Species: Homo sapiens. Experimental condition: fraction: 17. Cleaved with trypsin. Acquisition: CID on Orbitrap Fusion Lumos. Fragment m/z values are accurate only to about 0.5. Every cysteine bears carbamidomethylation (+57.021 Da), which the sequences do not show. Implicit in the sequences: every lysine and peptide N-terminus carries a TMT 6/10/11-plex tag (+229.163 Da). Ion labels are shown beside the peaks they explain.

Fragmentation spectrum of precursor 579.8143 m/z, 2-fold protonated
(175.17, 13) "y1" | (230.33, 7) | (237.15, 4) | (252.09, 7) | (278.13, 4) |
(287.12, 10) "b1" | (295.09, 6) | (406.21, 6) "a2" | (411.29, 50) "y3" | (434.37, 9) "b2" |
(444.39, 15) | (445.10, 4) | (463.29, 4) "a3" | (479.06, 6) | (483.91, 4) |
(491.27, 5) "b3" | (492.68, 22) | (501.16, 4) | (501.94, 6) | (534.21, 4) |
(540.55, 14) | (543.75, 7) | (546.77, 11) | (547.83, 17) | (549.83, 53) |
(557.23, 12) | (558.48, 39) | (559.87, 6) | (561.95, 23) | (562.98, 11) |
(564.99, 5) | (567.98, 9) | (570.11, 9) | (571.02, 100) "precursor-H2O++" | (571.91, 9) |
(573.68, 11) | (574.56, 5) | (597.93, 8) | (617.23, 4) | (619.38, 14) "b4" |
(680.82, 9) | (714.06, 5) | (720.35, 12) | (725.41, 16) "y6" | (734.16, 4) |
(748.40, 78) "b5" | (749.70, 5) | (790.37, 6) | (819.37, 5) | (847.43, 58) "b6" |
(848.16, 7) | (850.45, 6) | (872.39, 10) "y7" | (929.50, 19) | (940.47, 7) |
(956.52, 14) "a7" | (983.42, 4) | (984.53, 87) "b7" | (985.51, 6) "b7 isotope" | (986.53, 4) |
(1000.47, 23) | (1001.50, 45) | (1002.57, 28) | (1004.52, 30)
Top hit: GFGQEVHR
Conf.: 0.99
Modified residues: only the fixed ones; Chemical formula: C48[13C]4H80N15[15N]O14; Theoretical neutral mass: 1157.6144 Da; Precursor mass error: -0.3 ppm; Cleavages seen: 7 of 7; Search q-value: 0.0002; Protein match: SR-related and CTD-associated factor 8 (SCAF8, Q9UPN6); Protein's organism: Homo sapiens; Stretches of unproven order: none